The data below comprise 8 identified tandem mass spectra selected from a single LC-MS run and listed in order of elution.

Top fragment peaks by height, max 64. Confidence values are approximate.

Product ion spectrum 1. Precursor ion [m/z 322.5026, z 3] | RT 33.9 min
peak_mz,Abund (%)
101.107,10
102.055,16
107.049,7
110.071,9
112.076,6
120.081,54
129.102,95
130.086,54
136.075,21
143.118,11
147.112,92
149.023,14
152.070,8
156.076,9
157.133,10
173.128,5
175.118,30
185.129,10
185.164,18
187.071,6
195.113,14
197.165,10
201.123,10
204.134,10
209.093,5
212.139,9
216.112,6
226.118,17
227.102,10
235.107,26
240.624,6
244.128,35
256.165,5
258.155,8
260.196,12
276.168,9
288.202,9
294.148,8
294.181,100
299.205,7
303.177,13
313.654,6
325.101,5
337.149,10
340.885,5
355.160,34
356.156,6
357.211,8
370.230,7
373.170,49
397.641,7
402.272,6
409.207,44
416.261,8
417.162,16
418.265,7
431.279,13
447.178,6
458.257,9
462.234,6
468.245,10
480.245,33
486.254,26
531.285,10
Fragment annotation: y1 +K at 147.112 | y2 +F at 294.181 | y3 +D at 409.207 | y4 +A at 480.245 | y4^2+ at 240.624 | b2 +KD at 244.128 | b3 +E at 373.170 | b4 +L at 486.254 | y1-18 at 129.102 | y1-17 at 130.086 | y2-18 at 276.168 | y4-18 at 462.234 | b2-18 at 226.118 | b2-17 at 227.102 | b3-18 at 355.160 | b4-18 at 468.245 | a1 at 101.107 | a4 at 458.257 | int. LA-28 at 157.133 | int. LA at 185.129 | int. AD at 187.071 | Imm-E at 102.055 | Imm-F at 120.081
Rank 1: KDELADFK (high, 99%)
PTMs: none
Share of listed intensity explained: 64%
Cleavages seen: 6 of 7
Taxon: Marchantia polymorpha

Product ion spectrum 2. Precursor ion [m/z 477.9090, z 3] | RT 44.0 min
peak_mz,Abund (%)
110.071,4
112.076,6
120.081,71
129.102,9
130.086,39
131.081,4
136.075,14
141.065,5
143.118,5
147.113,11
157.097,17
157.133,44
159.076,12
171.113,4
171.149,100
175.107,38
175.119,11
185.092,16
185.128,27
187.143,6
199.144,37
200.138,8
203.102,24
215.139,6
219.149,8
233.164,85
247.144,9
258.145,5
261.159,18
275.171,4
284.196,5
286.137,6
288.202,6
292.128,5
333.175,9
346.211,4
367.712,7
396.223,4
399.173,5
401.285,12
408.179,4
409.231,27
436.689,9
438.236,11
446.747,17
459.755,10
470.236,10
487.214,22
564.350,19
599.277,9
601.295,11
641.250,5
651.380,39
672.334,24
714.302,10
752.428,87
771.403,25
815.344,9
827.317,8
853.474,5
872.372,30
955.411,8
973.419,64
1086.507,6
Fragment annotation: y1 +K at 147.113 | y3 +GE at 333.175 | y4 +H at 470.236 | y5 +E at 599.277 | y6 +D at 714.302 | y7 +T at 815.344 | y7^2+ at 408.179 | y8 +G at 872.372 | y8^2+ at 436.689 | y9 +T at 973.419 | y9^2+ at 487.214 | y10 +I at 1086.507 | b2 +VV at 199.144 | b3 +F at 346.211 | y1-18 at 129.102 | y1-17 at 130.086 | y2-18 at 258.145 | y7-18^2+ at 399.173 | y9-18 at 955.411 | a2 at 171.149 | Imm-H at 110.071 | Imm-F at 120.081
Rank 1: VVFITGTDEHGEK (high, 99%)
PTMs: none
Share of listed intensity explained: 40%
Cleavages seen: 10 of 12
Taxon: Marchantia polymorpha
Likely also present: ALVAYYQK (2+), giving b2 at 185.128 | y2 at 275.171 | b3 at 284.196 | y3 at 438.236 | y4 at 601.295 | y5 at 672.334 | y6 at 771.403

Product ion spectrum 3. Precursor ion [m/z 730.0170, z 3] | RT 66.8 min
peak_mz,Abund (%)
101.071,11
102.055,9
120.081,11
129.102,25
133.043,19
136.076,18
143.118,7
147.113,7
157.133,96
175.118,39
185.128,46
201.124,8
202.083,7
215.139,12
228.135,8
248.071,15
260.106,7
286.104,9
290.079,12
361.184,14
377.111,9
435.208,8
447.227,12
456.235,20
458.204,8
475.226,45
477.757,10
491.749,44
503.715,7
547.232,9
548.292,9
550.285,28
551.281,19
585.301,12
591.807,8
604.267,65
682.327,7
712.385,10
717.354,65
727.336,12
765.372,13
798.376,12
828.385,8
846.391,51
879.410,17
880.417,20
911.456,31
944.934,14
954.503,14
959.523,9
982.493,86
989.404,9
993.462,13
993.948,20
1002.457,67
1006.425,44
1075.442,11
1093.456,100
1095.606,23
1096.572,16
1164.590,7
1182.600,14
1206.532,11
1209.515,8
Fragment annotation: y1 +R at 175.118 | y3 +GE at 361.184 | y4 +N at 475.226 | y5 +E at 604.267 | y6 +L at 717.354 | y7 +E at 846.391 | y8 +C(cam) at 1006.425 | y8^2+ at 503.715 | y9 +S at 1093.456 | y9^2+ at 547.232 | y10 +L at 1206.532 | y15^2+ at 880.417 | y16^2+ +E at 944.934 | y17^2+ +D at 1002.457 | b2 +AI at 185.128 | b5 +DER at 585.301 | b8 +PTQ at 911.456 | b8^2+ at 456.235 | b9 +A at 982.493 | b9^2+ at 491.749 | b10^2+ +L at 548.292 | b11 +S at 1182.600 | b11^2+ at 591.807 | y7-18 at 828.385 | y8-17 at 989.404 | y9-18 at 1075.442 | y17-17^2+ at 993.948 | b8-18^2+ at 447.227 | b11-18 at 1164.590 | b13-18^2+ at 727.336 | a2 at 157.133 | a9 at 954.503 | int. LS at 201.124 | int. SC(cam) at 248.071 | int. C(cam)E at 290.079 | int. SC(cam)E at 377.111 | Imm-Q at 101.071 | Imm-E at 102.055 | Imm-C(cam) at 133.043
Rank 1: AIDERPTQALSC(cam)ELENGER (high, 99%)
PTMs: carbamidomethylation on C12
Share of listed intensity explained: 78%
Cleavages seen: 14 of 18
Taxon: Marchantia polymorpha

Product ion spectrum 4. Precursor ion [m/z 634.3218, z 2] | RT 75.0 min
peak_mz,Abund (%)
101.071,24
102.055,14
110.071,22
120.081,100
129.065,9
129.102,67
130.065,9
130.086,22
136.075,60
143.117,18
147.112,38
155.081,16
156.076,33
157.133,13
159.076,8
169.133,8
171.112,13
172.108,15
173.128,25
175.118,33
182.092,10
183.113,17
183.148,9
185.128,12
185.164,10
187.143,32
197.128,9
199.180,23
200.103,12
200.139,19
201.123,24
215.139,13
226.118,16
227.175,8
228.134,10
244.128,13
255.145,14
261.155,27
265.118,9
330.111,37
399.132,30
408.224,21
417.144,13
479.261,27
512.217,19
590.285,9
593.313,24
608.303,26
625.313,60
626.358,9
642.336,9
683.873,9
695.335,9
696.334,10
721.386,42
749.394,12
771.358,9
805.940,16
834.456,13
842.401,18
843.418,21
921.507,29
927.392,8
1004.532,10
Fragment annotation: y1 +K at 147.112 | y2 +N at 261.155 | y3 +F at 408.224 | y4 +A at 479.261 | y5 +E at 608.303 | y6 +L at 721.386 | y8 +SL at 921.507 | b2 +QA at 200.103 | y1-18 at 129.102 | y1-17 at 130.086 | y2-17 at 244.128 | b2-18 at 182.092 | b3-17 at 330.111 | b4-17 at 417.144 | b8-18 at 842.401 | a1 at 101.071 | a2 at 172.108 | p-18^2+ at 625.313 | int. SL-28 at 173.128 | int. SL-18 at 183.113 | int. LL-28 at 199.180 | int. SL at 201.123 | int. LL at 227.175 | Imm-E at 102.055 | Imm-F at 120.081
Rank 1: QAM(ox)SLLEAFNK (high, 99%)
PTMs: oxidation on M3
Share of listed intensity explained: 54%
Cleavages seen: 8 of 10

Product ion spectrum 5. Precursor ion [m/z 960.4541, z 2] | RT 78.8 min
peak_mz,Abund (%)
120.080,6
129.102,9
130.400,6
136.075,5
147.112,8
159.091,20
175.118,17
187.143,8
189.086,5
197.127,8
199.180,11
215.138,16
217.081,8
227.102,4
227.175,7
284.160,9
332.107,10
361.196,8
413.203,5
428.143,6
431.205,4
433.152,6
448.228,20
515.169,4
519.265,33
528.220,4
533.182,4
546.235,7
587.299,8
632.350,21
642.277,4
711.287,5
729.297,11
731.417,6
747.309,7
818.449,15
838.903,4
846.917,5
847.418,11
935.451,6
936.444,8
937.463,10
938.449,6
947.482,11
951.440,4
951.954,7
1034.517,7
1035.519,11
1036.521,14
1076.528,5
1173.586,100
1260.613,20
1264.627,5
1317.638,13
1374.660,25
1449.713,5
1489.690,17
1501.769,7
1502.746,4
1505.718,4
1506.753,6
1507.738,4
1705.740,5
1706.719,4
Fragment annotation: y1 +R at 175.118 | y2 +W at 361.196 | y3 +S at 448.228 | y4 +A at 519.265 | y5 +I at 632.350 | y6 +V at 731.417 | y7 +S at 818.449 | y8 +E at 947.482 | y9 +E at 1076.528 | y10 +P at 1173.586 | y10^2+ at 587.299 | y11 +S at 1260.613 | y12 +G at 1317.638 | y13 +G at 1374.660 | y14 +D at 1489.690 | b2 +LT at 215.138 | b5 +SED at 546.235 | b8 +GGS at 747.309 | b2-18 at 197.127 | b3-18 at 284.160 | b4-18 at 413.203 | b7-18 at 642.277 | b8-18 at 729.297 | a2 at 187.143 | p-18^2+ at 951.440 | int. TS at 189.086 | int. SE at 217.081 | int. PE at 227.102 | int. SED at 332.107 | int. TSED at 433.152 | Imm-W at 159.091
Rank 1: LTSEDGGSPEESVIASWR (high, 99%)
PTMs: none
Share of listed intensity explained: 68%
Cleavages seen: 15 of 17

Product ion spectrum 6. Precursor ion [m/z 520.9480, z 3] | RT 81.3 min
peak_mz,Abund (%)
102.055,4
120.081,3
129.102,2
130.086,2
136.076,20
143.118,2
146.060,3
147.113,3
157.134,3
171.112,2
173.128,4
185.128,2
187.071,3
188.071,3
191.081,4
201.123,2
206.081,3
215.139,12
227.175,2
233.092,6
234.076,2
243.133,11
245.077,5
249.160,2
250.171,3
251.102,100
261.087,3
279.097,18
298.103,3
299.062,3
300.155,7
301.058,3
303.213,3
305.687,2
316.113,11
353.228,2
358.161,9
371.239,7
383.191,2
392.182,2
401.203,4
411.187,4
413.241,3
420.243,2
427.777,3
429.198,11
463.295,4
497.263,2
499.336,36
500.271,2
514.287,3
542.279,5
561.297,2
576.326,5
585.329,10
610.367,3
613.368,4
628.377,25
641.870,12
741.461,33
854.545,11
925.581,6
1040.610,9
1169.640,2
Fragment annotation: y1 +K at 147.113 | y2 +R at 303.213 | y4 +PV at 499.336 | y4^2+ at 250.171 | y5 +E at 628.377 | y6 +L at 741.461 | y7 +L at 854.545 | y7^2+ at 427.777 | y8 +A at 925.581 | y8^2+ at 463.295 | y9 +D at 1040.610 | y10^2+ +E at 585.329 | y11^2+ +L at 641.870 | b2 +DY at 279.097 | b3 +L at 392.182 | y1-18 at 129.102 | y1-17 at 130.086 | y5-18 at 610.367 | y5-18^2+ at 305.687 | y10-18^2+ at 576.326 | b2-18 at 261.087 | a2 at 251.102 | int. AL-28 at 157.134 | int. AL at 185.128 | int. DA at 187.071 | int. LE-28 at 215.139 | int. LL at 227.175 | int. LE at 243.133 | int. ED at 245.077 | int. EDA-18 at 298.103 | int. DAL at 300.155 | int. EDA at 316.113 | int. PVR at 353.228 | int. LED at 358.161 | int. DALL at 413.241 | int. LEDA at 429.198 | Imm-E at 102.055 | Imm-Y at 136.076
Rank 1: DYLEDALLEPVRK (high, 99%)
PTMs: none
Share of listed intensity explained: 83%
Cleavages seen: 10 of 12

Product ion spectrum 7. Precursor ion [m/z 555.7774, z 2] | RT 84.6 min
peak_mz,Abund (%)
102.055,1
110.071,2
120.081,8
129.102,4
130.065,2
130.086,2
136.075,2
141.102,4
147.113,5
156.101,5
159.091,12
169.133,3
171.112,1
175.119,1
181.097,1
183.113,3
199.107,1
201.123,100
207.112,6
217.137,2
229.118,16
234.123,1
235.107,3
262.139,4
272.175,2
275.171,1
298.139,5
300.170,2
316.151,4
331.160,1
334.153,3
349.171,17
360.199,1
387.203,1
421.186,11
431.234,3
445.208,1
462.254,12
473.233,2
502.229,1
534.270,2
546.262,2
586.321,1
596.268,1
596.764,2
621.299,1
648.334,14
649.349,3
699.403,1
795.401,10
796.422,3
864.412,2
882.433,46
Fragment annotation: y1 +K at 147.113 | y2 +D at 262.139 | y3 +S at 349.171 | y4 +I at 462.254 | y5 +W at 648.334 | y6 +F at 795.401 | y7 +S at 882.433 | b2 +DI at 229.118 | b3 +S at 316.151 | y1-18 at 129.102 | y1-17 at 130.086 | y3-18 at 331.160 | b3-18 at 298.139 | b4-18 at 445.208 | a2 at 201.123 | int. SF-28 at 207.112 | int. SF at 235.107 | int. WI-28 at 272.175 | int. WI at 300.170 | int. FW at 334.153 | int. WIS at 387.203 | int. SFW at 421.186 | int. WISD at 502.229 | int. ISFW at 534.270 | Imm-F at 120.081 | Imm-W at 159.091
Rank 1: DISFWISDK (high, 99%)
PTMs: none
Share of listed intensity explained: 85%
Cleavages seen: 7 of 8
Taxon: Marchantia polymorpha

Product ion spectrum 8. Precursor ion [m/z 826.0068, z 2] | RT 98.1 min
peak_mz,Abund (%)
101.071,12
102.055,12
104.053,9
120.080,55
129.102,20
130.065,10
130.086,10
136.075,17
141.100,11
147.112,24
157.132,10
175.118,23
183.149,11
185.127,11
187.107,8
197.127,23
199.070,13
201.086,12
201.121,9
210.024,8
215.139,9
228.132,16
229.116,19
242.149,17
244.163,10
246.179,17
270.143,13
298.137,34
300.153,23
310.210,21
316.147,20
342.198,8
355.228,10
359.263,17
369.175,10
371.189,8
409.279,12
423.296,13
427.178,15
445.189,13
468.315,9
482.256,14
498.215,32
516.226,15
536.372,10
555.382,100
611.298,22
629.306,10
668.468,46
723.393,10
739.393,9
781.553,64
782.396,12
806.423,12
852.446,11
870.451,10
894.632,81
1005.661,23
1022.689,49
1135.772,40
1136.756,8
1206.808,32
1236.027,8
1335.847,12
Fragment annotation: y1 +K at 147.112 | y2 +V at 246.179 | y3 +I at 359.263 | y5 +PV at 555.382 | y6 +L at 668.468 | y7 +L at 781.553 | y8 +L at 894.632 | y9 +Q at 1022.689 | y10 +L at 1135.772 | y11 +A at 1206.808 | y12 +E at 1335.847 | b3 +ESV at 316.147 | b4 +E at 445.189 | b5 +A at 516.226 | b6 +L at 629.306 | b8 +QL at 870.451 | y1-18 at 129.102 | y1-17 at 130.086 | y9-17 at 1005.661 | b2-18 at 199.070 | b3-18 at 298.137 | b4-18 at 427.178 | b5-18 at 498.215 | b6-18 at 611.298 | b8-18 at 852.446 | a1 at 102.055 | int. AL-28 at 157.132 | int. AL at 185.127 | int. SV at 187.107 | int. PV at 197.127 | int. EA at 201.086 | int. VE-28 at 201.121 | int. VE at 229.116 | int. LQ at 242.149 | int. VEA at 300.153 | int. LPV at 310.210 | int. LQL at 355.228 | int. PVIV at 409.279 | int. LLPV at 423.296 | int. LQLL at 468.315 | Imm-Q at 101.071
Rank 1: ESVEALQLLLPVIVK (high, 99%)
PTMs: none
Share of listed intensity explained: 76%
Cleavages seen: 11 of 14
Taxon: Marchantia polymorpha

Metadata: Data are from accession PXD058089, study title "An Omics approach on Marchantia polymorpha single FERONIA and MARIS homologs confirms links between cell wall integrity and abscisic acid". Sample source (organism): Marchantia polymorpha. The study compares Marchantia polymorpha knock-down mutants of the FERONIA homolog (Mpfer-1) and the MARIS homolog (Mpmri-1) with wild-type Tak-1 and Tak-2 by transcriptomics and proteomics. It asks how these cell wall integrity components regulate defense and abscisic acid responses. Cleaved with trypsin. Measured on Q Exactive Plus (HCD).